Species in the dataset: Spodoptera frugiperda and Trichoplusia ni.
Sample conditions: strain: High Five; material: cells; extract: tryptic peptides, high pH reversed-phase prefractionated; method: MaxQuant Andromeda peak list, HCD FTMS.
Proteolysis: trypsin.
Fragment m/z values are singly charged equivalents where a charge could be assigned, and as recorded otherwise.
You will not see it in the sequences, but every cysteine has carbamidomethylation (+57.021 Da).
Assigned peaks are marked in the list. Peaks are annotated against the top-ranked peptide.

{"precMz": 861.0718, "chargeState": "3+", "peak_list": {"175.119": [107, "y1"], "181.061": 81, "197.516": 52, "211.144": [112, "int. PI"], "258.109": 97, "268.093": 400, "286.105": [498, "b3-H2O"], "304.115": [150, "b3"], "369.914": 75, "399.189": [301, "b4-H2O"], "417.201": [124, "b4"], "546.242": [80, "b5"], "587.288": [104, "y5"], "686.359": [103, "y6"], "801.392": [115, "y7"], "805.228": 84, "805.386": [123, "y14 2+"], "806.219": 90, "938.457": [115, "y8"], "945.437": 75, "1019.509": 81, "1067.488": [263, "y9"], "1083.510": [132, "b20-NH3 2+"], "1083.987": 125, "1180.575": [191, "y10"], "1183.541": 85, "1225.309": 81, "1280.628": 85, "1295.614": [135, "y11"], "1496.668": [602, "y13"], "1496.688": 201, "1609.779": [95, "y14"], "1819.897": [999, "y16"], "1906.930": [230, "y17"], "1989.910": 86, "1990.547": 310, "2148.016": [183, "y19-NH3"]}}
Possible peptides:
* (+42.01)-SSSIEESPIINSDIEHDVTSSHR: very strong
Modifications: acetylation on the N-terminus
Calculated monoisotopic mass: 2580.1940 Da
Precursor mass error: -0.2 ppm
Cleavages seen: 15 of 22
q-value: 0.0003
From protein: Sialin (LOC113498574, A0A7E5W2C9)
Organism: Trichoplusia ni
Order taken from the database: S1-S3, P8-I9, N11-S12, T19-H22